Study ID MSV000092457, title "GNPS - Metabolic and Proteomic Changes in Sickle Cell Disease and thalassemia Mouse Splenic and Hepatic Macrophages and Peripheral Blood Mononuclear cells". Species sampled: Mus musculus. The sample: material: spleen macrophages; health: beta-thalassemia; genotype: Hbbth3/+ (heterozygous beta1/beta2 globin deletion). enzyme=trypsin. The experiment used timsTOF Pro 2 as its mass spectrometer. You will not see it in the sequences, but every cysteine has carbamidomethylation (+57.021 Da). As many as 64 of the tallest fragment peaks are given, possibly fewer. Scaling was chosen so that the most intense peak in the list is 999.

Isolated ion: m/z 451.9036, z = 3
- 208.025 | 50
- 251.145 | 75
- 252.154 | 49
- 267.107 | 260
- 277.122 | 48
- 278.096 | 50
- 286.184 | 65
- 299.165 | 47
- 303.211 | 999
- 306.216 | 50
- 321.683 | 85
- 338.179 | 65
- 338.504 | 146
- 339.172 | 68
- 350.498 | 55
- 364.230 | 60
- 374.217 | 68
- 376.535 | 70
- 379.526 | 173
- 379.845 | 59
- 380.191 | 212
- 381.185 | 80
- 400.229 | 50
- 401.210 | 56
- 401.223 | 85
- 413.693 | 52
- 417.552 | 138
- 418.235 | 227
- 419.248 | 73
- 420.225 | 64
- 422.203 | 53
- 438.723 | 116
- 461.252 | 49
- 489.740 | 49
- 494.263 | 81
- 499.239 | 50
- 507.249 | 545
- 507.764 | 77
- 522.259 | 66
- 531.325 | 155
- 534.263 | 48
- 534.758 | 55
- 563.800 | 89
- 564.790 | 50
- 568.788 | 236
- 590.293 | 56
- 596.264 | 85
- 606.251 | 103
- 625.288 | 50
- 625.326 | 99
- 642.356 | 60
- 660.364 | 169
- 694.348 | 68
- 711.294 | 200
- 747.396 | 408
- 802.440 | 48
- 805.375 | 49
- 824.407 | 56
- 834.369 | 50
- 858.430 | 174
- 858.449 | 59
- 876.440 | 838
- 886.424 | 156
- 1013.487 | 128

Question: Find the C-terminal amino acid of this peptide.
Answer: Arginine (R)

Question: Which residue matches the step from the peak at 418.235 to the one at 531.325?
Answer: A difference of 113.090 is observed; it matches leucine or isoleucine (L/I), residue mass 113.084.

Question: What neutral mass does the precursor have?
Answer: 1352.689 Da [(m/z − 1.00728) × 3].

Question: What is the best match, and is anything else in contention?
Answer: NILHESEIDKR [0.99]

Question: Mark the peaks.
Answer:
ion	m/z
internal-HE	267.11
y2-NH3	286.18
y2	303.21
y5-H2O^2	321.68
y8^3	338.50
b6-NH3^2	339.17
internal-ILH	364.23
internal-LHE	380.19
y3-H2O	400.23
y3-NH3	401.21
y3	418.24
y7^2	438.72
b4-NH3	461.25
y8^2	507.25
y4	531.33
y9^2	563.80
b10^2	590.29
y5-H2O	642.36
y5	660.36
b6	694.35
y6	747.40
b7-H2O	805.38
y7-H2O	858.43
y7	876.44
y8	1013.49